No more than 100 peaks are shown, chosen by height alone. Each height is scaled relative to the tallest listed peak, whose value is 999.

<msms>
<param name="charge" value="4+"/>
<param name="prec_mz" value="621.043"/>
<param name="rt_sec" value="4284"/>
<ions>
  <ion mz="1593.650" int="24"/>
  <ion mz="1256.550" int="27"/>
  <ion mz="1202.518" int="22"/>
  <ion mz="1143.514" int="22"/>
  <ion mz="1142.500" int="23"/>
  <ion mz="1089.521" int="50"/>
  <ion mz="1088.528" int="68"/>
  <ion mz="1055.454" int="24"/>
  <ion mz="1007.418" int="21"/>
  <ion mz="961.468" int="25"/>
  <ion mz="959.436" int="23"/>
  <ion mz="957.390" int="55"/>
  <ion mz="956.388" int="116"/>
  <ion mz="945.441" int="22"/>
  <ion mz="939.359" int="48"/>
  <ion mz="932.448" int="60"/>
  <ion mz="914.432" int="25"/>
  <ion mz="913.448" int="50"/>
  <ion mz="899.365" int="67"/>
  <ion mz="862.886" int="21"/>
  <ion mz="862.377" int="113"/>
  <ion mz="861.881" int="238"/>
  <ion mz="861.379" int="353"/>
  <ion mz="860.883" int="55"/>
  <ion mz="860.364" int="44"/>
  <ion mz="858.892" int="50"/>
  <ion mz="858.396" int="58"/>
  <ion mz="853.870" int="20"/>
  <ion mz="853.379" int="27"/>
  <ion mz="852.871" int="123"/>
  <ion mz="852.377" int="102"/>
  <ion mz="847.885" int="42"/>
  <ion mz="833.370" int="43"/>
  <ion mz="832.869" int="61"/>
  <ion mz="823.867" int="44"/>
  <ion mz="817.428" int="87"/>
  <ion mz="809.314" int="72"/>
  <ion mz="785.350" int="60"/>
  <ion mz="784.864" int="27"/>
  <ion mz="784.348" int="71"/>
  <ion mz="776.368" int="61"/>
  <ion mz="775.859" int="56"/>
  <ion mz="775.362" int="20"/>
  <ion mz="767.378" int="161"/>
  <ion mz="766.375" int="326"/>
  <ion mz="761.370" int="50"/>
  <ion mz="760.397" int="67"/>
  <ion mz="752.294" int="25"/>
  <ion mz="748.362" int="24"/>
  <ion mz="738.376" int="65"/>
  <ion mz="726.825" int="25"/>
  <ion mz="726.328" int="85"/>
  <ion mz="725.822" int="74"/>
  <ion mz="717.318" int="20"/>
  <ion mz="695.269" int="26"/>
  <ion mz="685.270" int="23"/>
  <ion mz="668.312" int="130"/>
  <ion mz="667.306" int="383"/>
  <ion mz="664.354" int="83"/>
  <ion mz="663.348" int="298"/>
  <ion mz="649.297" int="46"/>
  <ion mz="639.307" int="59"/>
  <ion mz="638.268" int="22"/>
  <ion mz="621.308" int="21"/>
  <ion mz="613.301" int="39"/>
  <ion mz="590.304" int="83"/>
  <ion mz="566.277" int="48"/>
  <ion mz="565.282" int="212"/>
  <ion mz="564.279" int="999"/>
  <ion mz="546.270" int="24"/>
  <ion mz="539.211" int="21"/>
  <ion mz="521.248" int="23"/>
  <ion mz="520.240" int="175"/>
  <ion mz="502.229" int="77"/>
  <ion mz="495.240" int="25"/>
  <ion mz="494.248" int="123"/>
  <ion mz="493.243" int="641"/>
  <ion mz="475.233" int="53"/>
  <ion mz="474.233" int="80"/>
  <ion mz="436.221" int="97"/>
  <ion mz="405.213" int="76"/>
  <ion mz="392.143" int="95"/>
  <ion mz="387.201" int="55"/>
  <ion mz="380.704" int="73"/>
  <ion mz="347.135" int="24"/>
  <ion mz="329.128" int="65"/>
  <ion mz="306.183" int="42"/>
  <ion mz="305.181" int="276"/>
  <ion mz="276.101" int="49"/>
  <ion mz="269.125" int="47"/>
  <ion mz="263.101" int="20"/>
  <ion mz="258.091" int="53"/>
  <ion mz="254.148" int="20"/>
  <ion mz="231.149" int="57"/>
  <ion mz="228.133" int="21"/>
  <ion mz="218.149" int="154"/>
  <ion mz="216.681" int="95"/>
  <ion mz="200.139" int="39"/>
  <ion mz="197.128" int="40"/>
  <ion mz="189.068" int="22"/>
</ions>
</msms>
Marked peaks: int. GM = 189.068; int. PV = 197.128; y2-H2O = 200.139; y2 = 218.149; int. VAG = 228.133; int. GPV = 254.148; int. GMS-H2O = 258.091; int. DF = 263.101; int. GMS = 276.101; y3 = 305.181; y3 isotope = 306.183; int. AGMS = 347.135; y8++ = 380.704; b3-H2O = 387.201; int. FED = 392.143; b3 = 405.213; y4 = 436.221; y5 = 493.243; y5 isotope = 494.248; b4-H2O = 502.229; b4 = 520.240; b4 isotope = 521.248; int. FEDF = 539.211; y6-H2O = 546.270; y6 = 564.279; y6 isotope = 565.282; y13++ = 613.301; a5 = 639.307; b5-H2O = 649.297; y7 = 663.348; y7 isotope = 664.354; b5 = 667.306; b5 isotope = 668.312; b12++ = 725.822; b20+++ = 726.328; a6 = 738.376; b6-H2O = 748.362; y8 = 760.397; b6 = 766.375; b6 isotope = 767.378; b13++ = 775.362; y16-H2O++ = 775.859; y16-H2O++ isotope = 776.368; y16++ = 784.864; y9 = 817.428; b14-H2O++ = 823.867; b14++ = 832.869; b14++ isotope = 833.370; b15-H2O++ = 852.377; b15-NH3++ = 852.871; b15-NH3++ isotope = 853.379; y17++ = 858.396; y17++ isotope = 858.892; b15++ = 861.379; b15++ isotope = 861.881; b15++ 2nd isotope = 862.377; b15++ 3rd isotope = 862.886; b7 = 913.448; y10-H2O = 914.432; y10 = 932.448; b17++ = 959.436; y12 = 1088.528; b10 = 1256.550
Candidate: KFEDFVFNDNHGVN[+0.9840]GPVAGMSAK, 99%
Elemental formula: C110H161N29O35S | Intensity explained: 81% | Bonds covered: 17 of 22 | Source protein: Aldehyde-alcohol dehydrogenase (adhE, A0AAX1K2M4) | Species: Streptococcus mutans | Precursor neutral mass: 2480.143 Da | Residues the ladder does not order: K1-E3, N8-N10, A22-K23

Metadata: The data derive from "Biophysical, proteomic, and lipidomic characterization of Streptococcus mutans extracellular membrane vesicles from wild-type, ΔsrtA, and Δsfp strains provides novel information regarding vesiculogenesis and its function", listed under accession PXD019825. Sampled organism(s): Streptococcus mutans serotype C. Conditions of this sample: material: cytoplasmic membrane; medium: Terleckyj defined medium; genotype: sfp deletion. Proteolysis: trypsin. Instrument for these spectra: Q Exactive HF.